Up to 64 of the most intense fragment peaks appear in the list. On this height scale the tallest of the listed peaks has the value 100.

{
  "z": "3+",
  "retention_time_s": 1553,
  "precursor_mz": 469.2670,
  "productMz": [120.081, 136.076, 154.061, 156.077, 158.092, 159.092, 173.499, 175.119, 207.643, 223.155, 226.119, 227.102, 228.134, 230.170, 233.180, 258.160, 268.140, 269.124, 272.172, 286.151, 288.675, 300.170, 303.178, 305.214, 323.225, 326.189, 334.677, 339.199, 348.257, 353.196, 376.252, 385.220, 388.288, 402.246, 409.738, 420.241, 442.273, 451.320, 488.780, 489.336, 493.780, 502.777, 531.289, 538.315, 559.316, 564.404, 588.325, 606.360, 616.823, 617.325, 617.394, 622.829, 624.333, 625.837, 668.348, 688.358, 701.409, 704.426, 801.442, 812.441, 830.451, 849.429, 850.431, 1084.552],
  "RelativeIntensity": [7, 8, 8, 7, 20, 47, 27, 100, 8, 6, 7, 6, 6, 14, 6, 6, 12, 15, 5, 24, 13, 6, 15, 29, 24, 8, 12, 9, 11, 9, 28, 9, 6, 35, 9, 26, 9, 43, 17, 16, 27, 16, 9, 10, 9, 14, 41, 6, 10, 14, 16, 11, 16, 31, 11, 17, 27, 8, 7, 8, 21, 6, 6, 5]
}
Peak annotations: 175.119 y1 +R | 303.178 y2 +Q | 402.246 y3 +V | 588.325 y4 +W | 701.409 y5 +L | 830.451 y6 +E | 493.780 y7(2+) +R | 420.241 b1 +[TMTpro]-D | 288.675 b2(2+) +R | 353.196 b3(2+) +E | 409.738 b4(2+) +L | 502.777 b5(2+) +W | 158.092 y1-NH3 | 286.151 y2-NH3 | 385.220 y3-NH3 | 812.441 y6-H2O | 559.316 b2-NH3 | 688.358 b3-NH3 | 801.442 b4-NH3 | 228.134 VQ internal | 300.170 LW internal | 159.092 imm. W | 305.214 whole tag
Best hit: [TMTpro]-DRELWVQR
Confidence: 0.99
Modifications: a TMTpro tag on the N-terminus
Formula: C56[13C]7H101N17[15N]2O17
Theoretical neutral mass: 1404.7798 Da
Explained intensity: 51%
Stretches of unproven order: none

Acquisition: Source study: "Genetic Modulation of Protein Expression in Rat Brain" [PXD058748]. Taxon: Rattus norvegicus. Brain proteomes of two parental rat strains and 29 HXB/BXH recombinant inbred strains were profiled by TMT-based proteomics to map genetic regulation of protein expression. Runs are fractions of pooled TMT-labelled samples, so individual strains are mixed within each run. The peptides come from proteins digested with trypsin. These are HCD spectra acquired on Orbitrap Fusion.